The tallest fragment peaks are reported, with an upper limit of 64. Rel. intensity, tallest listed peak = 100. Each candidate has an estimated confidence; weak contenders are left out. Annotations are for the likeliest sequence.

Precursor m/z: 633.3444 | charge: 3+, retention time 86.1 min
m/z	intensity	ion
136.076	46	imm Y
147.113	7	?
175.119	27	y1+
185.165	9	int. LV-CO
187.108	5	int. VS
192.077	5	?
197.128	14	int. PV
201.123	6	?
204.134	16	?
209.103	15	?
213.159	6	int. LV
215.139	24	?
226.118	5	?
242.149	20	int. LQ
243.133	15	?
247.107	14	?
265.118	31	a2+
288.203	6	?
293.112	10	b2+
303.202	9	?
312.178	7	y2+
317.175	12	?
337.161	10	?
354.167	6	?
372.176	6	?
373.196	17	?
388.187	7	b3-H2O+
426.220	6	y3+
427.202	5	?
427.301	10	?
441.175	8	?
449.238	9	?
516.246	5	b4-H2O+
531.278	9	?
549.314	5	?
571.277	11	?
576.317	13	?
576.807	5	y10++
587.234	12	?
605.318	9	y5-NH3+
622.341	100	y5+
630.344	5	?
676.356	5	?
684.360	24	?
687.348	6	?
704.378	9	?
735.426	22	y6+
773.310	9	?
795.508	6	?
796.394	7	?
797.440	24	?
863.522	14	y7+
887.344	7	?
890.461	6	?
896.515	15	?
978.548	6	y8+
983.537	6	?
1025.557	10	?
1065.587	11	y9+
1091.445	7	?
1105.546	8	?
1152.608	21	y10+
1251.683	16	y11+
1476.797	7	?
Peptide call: EYLQLVSSDKLPVNHR [0.99]
Elemental formula: C84H136N24O26 | Monoisotopic mass: 1897.0058 Da | Explained intensity: 49% | Observed mass: 1897.011 Da
Looks chimeric with: AHQLVMEGFNWC[Carbamidomethyl]HDR (3+), giving b2+ at 209.103, b3+ at 337.161, y3+ at 427.202, b5+ at 549.314, y4+ at 587.234, y5+ at 773.310, y8+ at 1091.445

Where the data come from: Species of origin: Schistosoma mansoni. Sample details: material: male head; time: adult, 45 days after mouse infection; sex: male. The proteins had been digested by trypsin.